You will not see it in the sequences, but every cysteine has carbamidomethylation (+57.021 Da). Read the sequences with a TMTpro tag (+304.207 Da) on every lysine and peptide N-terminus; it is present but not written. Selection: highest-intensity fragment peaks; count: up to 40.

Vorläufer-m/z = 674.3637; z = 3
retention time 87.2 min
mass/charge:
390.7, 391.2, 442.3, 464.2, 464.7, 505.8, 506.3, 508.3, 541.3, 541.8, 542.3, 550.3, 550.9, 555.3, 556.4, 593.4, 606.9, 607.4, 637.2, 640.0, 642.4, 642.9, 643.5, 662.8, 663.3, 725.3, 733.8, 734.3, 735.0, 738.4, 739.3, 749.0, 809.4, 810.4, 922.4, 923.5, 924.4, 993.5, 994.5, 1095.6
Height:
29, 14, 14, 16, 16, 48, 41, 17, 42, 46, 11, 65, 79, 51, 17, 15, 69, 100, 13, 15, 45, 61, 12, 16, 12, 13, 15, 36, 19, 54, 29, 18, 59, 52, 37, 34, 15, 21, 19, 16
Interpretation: HLPQFTALATEFADR [99%]
Monoisotopic mass: 2020.0703 Da | Precursor error: -0.5 ppm | Taxon: Streptomyces formicae
Peak identities: 606.9: b8^2 | 550.3: b7^2 | 809.4: y7 | 738.4: y6 | 555.3: b2 | 642.4: b9^2 | 541.3: b7-H2O^2 | 922.4: y8 | 734.3: y13^2 | 739.3: y6+i | 390.7: b4^2 | 993.5: y9 | 556.4: b2+i | 508.3: y4 | 464.2: b5^2 | 442.3: b1 | 637.2: y5

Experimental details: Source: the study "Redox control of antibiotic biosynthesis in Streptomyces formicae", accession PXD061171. In terms of species, the sample is from Streptomyces formicae. The sample: material: whole-cell biomass; medium: SFM agar; time: 5 days growth. Proteins were proteolysed with trypsin. The spectra come from Orbitrap Eclipse, and fragmentation was by CID. Fragment masses are of low resolution, good to about 0.5 m/z.